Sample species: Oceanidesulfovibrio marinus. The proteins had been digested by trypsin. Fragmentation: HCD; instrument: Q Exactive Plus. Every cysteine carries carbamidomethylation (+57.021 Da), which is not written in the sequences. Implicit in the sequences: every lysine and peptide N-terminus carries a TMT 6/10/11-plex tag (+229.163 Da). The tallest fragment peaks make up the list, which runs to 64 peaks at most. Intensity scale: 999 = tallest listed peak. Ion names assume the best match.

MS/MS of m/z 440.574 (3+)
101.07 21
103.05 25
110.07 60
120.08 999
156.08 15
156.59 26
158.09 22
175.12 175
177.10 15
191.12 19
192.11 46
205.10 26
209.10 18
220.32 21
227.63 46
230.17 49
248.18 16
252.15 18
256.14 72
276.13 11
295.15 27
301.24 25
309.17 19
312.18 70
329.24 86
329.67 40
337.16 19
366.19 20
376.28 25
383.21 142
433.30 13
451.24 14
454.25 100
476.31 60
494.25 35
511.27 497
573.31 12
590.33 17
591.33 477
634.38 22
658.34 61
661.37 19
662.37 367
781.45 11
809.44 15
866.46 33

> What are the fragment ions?
y1 = 175.12; y2 = 312.18; y2^2 = 156.59; y3 = 383.21; y3^2 = 192.11; y4 = 454.25; y4^2 = 227.63; y5 = 511.27; y5^2 = 256.14; y6 = 658.34; y6^2 = 329.67; b1 = 329.24; b2 = 476.31; b3 = 591.33; b4 = 662.37; b5 = 809.44; b6 = 866.46; y1-NH3 = 158.09; y2-NH3 = 295.15; y3-NH3 = 366.19; y5-NH3 = 494.25; a1 = 301.24; a4 = 634.38; a5 = 781.45; internal-FG-CO = 177.10; internal-FG = 205.10; internal-AH = 209.10; internal-AFG = 276.13; internal-GAAH = 337.16; H immonium = 110.07; F immonium = 120.08; intact tag = 230.17

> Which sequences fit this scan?
VFDAFGAAHR (prob. 99%)

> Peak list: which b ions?
b1, b2, b3, b4, b5 and b6.

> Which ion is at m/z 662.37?
At m/z 662.37: b4, corresponding to the first 4 residues (VFDA), charge 1+.